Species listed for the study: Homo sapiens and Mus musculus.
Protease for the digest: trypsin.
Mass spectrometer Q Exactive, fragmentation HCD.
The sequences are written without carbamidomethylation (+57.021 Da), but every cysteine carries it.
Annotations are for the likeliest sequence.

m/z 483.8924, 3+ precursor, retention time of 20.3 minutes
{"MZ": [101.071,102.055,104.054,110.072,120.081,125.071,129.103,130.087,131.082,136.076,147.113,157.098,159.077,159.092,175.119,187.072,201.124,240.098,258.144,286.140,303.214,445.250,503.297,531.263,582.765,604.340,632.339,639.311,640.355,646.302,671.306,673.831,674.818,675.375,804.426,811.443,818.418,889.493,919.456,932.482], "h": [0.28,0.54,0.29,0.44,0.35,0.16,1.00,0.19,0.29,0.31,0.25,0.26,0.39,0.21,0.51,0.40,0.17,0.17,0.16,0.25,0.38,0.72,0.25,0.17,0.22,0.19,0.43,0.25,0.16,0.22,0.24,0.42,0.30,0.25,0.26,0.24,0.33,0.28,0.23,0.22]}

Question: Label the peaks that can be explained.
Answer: 175.119 [y1] | 303.214 [y2] | 503.297 [y4] | 632.339 [y5] | 818.418 [y6] | 919.456 [y7] | 646.302 [y11^2] | 674.818 [y12^2] | 159.077 [b2] | 131.082 [a2] | 102.055 [Imm-E] | 159.092 [Imm-W]

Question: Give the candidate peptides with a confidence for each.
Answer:
1. TGGGEETWEAEKR - 0.99
Another precursor seems to contribute: VGEVEQEAETARK/3 at m/z 482.58, with 147.113 [y1] | 157.098 [b2] | 286.140 [b3] | 604.340 [y5] | 675.375 [y6] | 804.426 [y7] | 932.482 [y8]